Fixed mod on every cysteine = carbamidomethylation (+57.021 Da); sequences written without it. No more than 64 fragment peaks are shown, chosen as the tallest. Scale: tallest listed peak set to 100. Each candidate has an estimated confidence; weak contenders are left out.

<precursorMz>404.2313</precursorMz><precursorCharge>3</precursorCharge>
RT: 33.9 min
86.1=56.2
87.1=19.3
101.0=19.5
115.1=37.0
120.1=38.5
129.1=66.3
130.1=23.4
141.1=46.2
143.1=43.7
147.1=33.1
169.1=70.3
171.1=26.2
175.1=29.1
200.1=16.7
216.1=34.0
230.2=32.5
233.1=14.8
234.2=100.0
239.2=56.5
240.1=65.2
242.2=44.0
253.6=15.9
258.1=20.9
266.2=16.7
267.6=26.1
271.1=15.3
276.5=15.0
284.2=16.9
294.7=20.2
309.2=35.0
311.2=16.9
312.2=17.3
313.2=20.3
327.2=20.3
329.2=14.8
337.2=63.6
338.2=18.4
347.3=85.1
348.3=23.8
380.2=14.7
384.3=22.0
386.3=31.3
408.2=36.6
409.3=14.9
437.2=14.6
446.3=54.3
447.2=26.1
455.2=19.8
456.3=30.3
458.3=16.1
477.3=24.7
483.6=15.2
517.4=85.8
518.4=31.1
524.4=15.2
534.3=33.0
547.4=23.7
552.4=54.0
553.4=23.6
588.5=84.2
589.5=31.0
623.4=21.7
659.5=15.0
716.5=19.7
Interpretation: PAPAASGAAAVLSK (99%)
Molecular formula: C53H91N15O17; Calculated mass: 1209.6717 Da; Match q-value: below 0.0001; Species: Toxoplasma gondii; Order taken from the database: P1-A2
Interpreted peaks: 86.1 is immonium L/I, 129.1 is y1-H2O, 141.1 is a2, 147.1 is y1, 169.1 is b2, 234.2 is y2, 266.2 is b3, 294.7 is y6++, 312.2 is b8++, 329.2 is y3-H2O, 337.2 is b4, 347.3 is y3, 380.2 is a5, 408.2 is b5, 446.3 is y4, 477.3 is b6-H2O, 517.4 is y5, 518.4 is y5 13C, 552.4 is b7, 553.4 is b7 13C, 588.5 is y6, 589.5 is y6 13C, 623.4 is b8, 659.5 is y7, 716.5 is y8

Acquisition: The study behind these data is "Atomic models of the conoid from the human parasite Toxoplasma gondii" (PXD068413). This one is from Toxoplasma gondii. Proteins were cut into peptides with trypsin. Acquisition instrument: Orbitrap Eclipse. Fragment masses are of low resolution, good to about 0.5 m/z.